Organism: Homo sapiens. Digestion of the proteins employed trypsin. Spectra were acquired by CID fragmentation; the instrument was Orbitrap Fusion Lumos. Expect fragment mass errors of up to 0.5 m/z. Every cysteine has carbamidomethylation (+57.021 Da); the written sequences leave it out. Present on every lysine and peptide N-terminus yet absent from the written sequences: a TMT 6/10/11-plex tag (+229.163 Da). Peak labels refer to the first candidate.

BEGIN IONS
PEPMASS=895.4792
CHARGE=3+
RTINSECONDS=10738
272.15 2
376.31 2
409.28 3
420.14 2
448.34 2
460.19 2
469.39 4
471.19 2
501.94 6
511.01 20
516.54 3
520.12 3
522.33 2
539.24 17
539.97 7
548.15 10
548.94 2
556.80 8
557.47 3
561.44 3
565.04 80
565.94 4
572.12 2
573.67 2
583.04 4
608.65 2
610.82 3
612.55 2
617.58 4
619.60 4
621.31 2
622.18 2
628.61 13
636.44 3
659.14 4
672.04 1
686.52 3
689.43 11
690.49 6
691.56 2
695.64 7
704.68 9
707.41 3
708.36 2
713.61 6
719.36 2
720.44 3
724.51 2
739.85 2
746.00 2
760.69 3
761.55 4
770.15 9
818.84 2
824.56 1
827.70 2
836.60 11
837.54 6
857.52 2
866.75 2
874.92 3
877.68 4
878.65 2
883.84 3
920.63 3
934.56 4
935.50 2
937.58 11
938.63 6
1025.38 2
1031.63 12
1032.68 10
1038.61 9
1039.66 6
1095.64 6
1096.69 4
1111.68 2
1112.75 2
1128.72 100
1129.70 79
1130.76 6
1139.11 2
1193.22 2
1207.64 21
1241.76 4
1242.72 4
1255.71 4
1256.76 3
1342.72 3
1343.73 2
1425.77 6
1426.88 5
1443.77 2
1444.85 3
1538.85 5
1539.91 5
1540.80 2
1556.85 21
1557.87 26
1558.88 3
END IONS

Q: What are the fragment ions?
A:
272.15 → y2
409.28 → y3
448.34 → b2
561.44 → b3
565.04 → y11^2+
628.61 → b9^2+
636.44 → y5
689.43 → b4
707.41 → y6
770.15 → b12-H2O^2+
836.60 → b5
837.54 → b5 iso1
877.68 → y8
878.65 → y8 iso1
920.63 → b6-NH3
934.56 → y9
935.50 → y9 iso1
937.58 → b6
938.63 → b6 iso1
1031.63 → y10
1038.61 → b7
1039.66 → b7 iso1
1095.64 → b8
1096.69 → b8 iso1
1111.68 → y11-NH3
1112.75 → y11-NH3 iso1
1128.72 → y11
1129.70 → y11 iso1
1241.76 → y12
1425.77 → b11-H2O
1426.88 → b11-H2O iso1
1443.77 → b11
1538.85 → b12-H2O
1539.91 → b12-H2O iso1
1556.85 → b12

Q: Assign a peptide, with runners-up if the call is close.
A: AFLQFTTGCSTLPPGGLANLHPR
Probability correct: 99%